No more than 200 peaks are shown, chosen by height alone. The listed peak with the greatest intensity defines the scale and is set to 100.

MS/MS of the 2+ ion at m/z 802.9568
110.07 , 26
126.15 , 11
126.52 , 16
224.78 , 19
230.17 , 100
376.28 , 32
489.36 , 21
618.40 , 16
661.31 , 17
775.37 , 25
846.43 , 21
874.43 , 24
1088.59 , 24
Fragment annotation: 376.28 = y1 +K[TMT6plex] | 489.36 = y2 +I | 618.40 = y3 +E | 661.31 = b4 | 775.37 = b5 +N | 874.43 = b6 +V | 846.43 = a6 | 230.17 = whole tag
Peptide call: [TMT6plex]-MGNENVLEIK[TMT6plex] - secure
Mods: a TMT 6/10/11-plex tag on the N-terminus and a TMT 6/10/11-plex tag on K10; Formula: C64[13C]8H123N15[15N]2O21S; Calculated mass: 1603.9009 Da; Error: -1.2 ppm; Share of listed intensity explained: 73%; Bond coverage: 6 of 9; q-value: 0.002; Organism: Homo sapiens; Measured neutral mass: 1603.899 Da; Cleavage: one end was not made by the enzyme; Stretches of unproven order: M1-E4

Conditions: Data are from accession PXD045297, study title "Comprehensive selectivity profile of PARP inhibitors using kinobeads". The sample originates from Homo sapiens. Recorded for this sample: material: lysate mix of HEK293, K-562, HepG2 cells and placenta; method: kinobeads pull-down, TMT labelled. The protease used was trypsin.